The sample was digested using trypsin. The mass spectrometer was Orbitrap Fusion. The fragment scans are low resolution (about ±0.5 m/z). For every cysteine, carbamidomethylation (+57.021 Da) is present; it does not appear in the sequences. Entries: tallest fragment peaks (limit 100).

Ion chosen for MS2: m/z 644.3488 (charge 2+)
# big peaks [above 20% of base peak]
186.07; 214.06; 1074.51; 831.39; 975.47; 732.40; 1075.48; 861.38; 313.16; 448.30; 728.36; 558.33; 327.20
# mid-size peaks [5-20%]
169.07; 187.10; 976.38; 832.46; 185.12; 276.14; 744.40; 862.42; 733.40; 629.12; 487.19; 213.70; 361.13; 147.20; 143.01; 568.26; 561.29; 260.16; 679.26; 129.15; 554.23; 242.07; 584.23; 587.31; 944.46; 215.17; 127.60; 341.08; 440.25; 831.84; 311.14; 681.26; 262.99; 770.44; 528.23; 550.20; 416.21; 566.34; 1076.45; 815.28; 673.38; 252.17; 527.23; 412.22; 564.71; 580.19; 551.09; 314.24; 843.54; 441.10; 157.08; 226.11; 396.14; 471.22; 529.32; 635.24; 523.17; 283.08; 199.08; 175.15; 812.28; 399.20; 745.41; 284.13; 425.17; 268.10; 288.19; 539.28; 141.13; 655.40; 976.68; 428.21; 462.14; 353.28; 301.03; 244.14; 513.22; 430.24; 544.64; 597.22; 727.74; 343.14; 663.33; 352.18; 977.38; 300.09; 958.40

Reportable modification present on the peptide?
Modifications to report: none.

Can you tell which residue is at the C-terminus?
Lysine, symbol K.

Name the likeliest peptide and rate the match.
NVVNEGNLSTIK
Confidence: very high, 99%

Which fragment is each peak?
186.07: a2 | 214.06: b2 | 1074.51: y10 | 975.47: y9 | 732.40: y7 | 1075.48: y10 13C | 861.38: y8 | 313.16: b3 | 448.30: y4 | 976.38: y9 13C | 862.42: y8 13C | 733.40: y7 13C | 361.13: y3 | 147.20: y1 | 561.29: y5 | 260.16: y2 | 129.15: y1-H2O | 242.07: y2-H2O | 587.31: y11++ | 528.23: a5 | 399.20: a4 | 539.28: b5-NH3 | 430.24: y4-H2O | 343.14: y3-H2O | 958.40: y9-NH3

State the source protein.
Peptidase C14, caspase catalytic subunit P20 (Tery_2012, Q113R4), residues 70 to 81.

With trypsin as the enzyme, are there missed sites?
No missed cleavages.

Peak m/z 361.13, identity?
m/z 361.13 corresponds to y3, i.e. the last 3 residues (TIK), charge 1+.